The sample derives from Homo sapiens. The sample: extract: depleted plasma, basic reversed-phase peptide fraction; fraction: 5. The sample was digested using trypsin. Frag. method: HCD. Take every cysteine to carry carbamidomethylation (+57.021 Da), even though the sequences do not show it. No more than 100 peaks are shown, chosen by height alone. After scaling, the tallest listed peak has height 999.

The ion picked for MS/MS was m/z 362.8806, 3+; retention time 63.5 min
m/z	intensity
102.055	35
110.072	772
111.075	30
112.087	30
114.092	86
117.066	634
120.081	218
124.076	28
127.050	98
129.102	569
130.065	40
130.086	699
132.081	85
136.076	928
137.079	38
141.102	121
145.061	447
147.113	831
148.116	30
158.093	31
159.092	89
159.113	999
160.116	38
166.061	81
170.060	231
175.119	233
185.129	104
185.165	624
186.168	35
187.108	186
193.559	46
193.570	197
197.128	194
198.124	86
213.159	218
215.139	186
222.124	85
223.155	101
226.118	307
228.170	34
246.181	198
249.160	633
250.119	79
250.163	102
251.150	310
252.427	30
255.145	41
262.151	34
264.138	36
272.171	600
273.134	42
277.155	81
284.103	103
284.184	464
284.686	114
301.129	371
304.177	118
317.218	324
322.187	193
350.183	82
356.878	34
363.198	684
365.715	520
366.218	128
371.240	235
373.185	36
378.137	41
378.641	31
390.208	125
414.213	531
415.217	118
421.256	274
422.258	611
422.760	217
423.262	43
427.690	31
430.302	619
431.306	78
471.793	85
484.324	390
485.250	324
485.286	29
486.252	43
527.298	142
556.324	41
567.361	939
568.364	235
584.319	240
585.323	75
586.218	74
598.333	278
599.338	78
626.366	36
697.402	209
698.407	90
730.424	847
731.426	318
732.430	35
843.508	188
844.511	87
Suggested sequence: GSVLYHLAVK (firm)
Elemental formula: C51H83N13O13
Error: -3.1 ppm
Protein match: Contactin-4 (CNTN4, Q8IWV2)
Protein positions: 869-878
Residues whose order the peaks leave open: G1-S2
Peak labels:
mz,ion
110.07,Imm-H
111.08,Imm-H isotope
117.07,a2
127.05,b2-H2O
129.10,y1-H2O
130.09,y1-NH3
136.08,Imm-Y
137.08,Imm-Y isotope
145.06,b2
147.11,y1
148.12,y1 isotope
159.11,y3++
185.13,int. LA
185.17,int. VL-CO
186.17,int. VL-CO isotope
187.11,int. SV
213.16,int. VL
223.16,int. HL-CO
226.12,b3-H2O
228.17,y2-H2O
246.18,y2
249.16,int. LY-CO
250.16,int. LY-CO isotope
251.15,int. HL
273.13,int. YH-CO
277.16,int. LY
284.18,y5++
284.69,y5++ isotope
301.13,int. YH
317.22,y3
322.19,int. HLA
356.88,prec-H2O+++
365.72,y6++
366.22,y6++ isotope
414.21,int. LYH
415.22,int. LYH isotope
421.26,int. HLAV
422.26,y7++
422.76,y7++ isotope
423.26,y7++ 2nd isotope
430.30,y4
431.31,y4 isotope
471.79,y8++
485.25,int. YHLA
486.25,int. YHLA isotope
527.30,int. LYHL
567.36,y5
568.36,y5 isotope
730.42,y6
731.43,y6 isotope
732.43,y6 2nd isotope
843.51,y7
844.51,y7 isotope